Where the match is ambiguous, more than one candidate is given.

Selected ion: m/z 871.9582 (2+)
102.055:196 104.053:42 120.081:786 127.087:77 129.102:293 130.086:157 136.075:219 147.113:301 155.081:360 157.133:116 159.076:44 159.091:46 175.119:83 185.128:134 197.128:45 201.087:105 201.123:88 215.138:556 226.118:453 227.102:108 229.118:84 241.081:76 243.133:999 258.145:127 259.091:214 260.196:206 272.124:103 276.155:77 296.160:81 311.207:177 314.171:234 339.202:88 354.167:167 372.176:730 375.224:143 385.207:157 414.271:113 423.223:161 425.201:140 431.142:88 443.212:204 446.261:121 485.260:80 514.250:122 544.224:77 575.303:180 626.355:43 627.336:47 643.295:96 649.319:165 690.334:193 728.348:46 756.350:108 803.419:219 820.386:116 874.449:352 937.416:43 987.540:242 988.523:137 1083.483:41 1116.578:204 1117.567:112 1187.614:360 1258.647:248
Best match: IEELAAELALDEADLK - 0.99
Molecular formula: C76H127N17O29 | Share of listed intensity explained: 64% | Bonds covered: 14 of 15 | Order taken from the database: I1-E2
Peak assignments:
y_1	147.113
y_2	260.196
y_3	375.224
y_4	446.261
y_5	575.303
y_6	690.334
y_7	803.419
y_8	874.449
y_9	987.540
y_10	1116.578
y_11	1187.614
y_12	1258.647
b_2	243.133
b_3	372.176
b_4	485.260
b_6	627.336
y_1-H2O	129.102
y_1-NH3	130.086
b_3-H2O	354.167
a_2	215.138
LA-CO internal	157.133
LA internal	185.128
AE internal	201.087
LD-CO internal	201.123
LD internal	229.118
EE-H2O internal	241.081
EE internal	259.091
AAE internal	272.124
ELA-H2O internal	296.160
ELA internal	314.171
ELAA internal	385.207
DEAD internal	431.142
EELA internal	443.212
imm E	102.055

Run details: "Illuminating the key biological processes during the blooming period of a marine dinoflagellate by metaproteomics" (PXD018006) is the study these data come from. The origin of the sample is Prorocentrum donghaiense. Experimental condition: material: cells (field phytoplankton); setting: coastal sea, dinoflagellate bloom area; extract: tryptic peptides, high-pH reversed-phase fraction. The enzyme used for digestion was trypsin. MS instrument: Q Exactive HF | fragmentation: HCD.